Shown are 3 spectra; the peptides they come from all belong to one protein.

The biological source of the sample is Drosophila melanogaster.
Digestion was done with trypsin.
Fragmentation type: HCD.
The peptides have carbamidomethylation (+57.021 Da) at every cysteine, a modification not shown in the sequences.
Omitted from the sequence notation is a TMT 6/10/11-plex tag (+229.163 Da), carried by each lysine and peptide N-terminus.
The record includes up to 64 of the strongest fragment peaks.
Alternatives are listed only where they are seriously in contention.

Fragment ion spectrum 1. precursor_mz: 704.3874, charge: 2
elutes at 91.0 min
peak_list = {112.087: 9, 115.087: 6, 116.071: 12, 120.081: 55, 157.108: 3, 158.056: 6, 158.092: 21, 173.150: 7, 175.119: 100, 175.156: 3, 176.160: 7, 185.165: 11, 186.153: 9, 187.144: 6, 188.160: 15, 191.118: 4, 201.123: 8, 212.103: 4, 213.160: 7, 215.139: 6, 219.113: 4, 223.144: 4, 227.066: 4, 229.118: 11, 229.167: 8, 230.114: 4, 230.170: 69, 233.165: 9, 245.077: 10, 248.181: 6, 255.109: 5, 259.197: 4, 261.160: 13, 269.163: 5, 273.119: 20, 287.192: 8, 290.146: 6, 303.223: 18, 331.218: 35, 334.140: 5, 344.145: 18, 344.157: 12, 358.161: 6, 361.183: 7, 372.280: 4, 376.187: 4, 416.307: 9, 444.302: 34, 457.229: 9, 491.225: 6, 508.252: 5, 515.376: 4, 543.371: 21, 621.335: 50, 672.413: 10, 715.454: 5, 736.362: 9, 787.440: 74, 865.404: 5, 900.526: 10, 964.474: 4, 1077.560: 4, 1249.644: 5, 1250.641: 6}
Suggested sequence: TLVEDLFADR
Reliability: 0.99
Ion assignments: y1 at 175.119, y2 at 290.146, y3 at 361.183, y4 at 508.252, y5 at 621.335, y6 at 736.362, y7 at 865.404, y8 at 964.474, y9 at 1077.560, b1 at 331.218, b2 at 444.302, b3 at 543.371, b4 at 672.413, b5 at 787.440, b6 at 900.526, y1-H2O at 157.108, y1-NH3 at 158.092, y2-NH3 at 273.119, y3-NH3 at 344.157, y4-NH3 at 491.225, a1 at 303.223, a2 at 416.307, a3 at 515.376, internal-LV-CO at 185.165, internal-FA-CO at 191.118, internal-VE-CO at 201.123, internal-LV at 213.160, internal-FA at 219.113, internal-ED-H2O at 227.066, internal-VE at 229.118, internal-LF-CO at 233.165, internal-ED at 245.077, internal-LF at 261.160, internal-FAD at 334.140, internal-VED at 344.145, internal-EDL at 358.161, internal-DLF at 376.187, internal-LVED at 457.229, immonium R-NH3 at 112.087, immonium F at 120.081, intact tag at 230.170

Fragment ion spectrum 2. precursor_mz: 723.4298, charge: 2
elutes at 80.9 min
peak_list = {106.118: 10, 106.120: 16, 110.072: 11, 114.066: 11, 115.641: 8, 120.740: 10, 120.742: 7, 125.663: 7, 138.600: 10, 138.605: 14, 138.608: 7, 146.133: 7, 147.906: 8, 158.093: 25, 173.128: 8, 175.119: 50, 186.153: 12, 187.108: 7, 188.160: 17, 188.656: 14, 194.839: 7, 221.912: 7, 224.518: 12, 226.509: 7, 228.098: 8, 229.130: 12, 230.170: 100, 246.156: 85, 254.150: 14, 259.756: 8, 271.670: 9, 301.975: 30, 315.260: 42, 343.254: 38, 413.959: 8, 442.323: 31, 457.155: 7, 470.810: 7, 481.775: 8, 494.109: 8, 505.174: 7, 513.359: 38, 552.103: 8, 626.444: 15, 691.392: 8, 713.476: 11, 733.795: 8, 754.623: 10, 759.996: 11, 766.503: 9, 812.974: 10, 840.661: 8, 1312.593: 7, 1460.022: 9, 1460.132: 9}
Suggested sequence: IVALSASLTDAR
Reliability: 0.99
Ion assignments: y1 at 175.119, y2 at 246.156, b1 at 343.254, b2 at 442.323, b3 at 513.359, b4 at 626.444, b5 at 713.476, y1-NH3 at 158.093, y2-NH3 at 229.130, b6-H2O at 766.503, a1 at 315.260, intact tag at 230.170

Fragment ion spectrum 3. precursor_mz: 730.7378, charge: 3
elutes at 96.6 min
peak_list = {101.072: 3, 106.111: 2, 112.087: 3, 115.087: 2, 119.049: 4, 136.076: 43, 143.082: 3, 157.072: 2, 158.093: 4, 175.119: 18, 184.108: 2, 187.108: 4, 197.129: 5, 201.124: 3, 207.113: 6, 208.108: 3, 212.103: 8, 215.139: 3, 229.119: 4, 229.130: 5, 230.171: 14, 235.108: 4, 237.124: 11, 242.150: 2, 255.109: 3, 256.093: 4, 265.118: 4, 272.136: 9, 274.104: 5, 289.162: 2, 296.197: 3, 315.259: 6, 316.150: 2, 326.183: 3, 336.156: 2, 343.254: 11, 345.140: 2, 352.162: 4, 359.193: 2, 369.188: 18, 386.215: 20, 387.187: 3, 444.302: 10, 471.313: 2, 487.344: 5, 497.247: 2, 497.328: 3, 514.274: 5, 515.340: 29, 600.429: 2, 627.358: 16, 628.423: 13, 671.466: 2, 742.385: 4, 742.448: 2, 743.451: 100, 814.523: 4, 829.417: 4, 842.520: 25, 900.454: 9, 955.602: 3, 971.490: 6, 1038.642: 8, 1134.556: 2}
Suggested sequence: LTAIDVLTYAASDLQPNR
Reliability: 0.99
Ion assignments: y1 at 175.119, y2 at 289.162, y3 at 386.215, y4 at 514.274, y5 at 627.358, y6 at 742.385, y7 at 829.417, y8 at 900.454, y9 at 971.490, y10 at 1134.556, b1 at 343.254, b2 at 444.302, b3 at 515.340, b4 at 628.423, b5 at 743.451, b6 at 842.520, b7 at 955.602, y1-NH3 at 158.093, y2-NH3 at 272.136, y3-NH3 at 369.188, y4-NH3 at 497.247, b3-H2O at 497.328, b8-H2O at 1038.642, a1 at 315.259, a3 at 487.344, a4 at 600.429, a6 at 814.523, internal-AA-CO at 115.087, internal-AA at 143.082, internal-PN-CO at 184.108, internal-LT-H2O at 197.129, internal-ID-CO at 201.124, internal-YA-CO at 207.113, internal-PN at 212.103, internal-LT at 215.139, internal-ID at 229.119, internal-YA at 235.108, internal-TY-CO at 237.124, internal-LQ at 242.150, internal-ASD-H2O at 256.093, internal-TY at 265.118, internal-ASD at 274.104, internal-SDL at 316.150, internal-TYA at 336.156, internal-AASD at 345.140, internal-ASDL at 387.187, immonium Q at 101.072, immonium R-NH3 at 112.087, immonium Y at 136.076, intact tag at 230.171

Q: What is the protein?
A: U5 small nuclear ribonucleoprotein 200 kDa helicase (Brr2, Q9VUV9).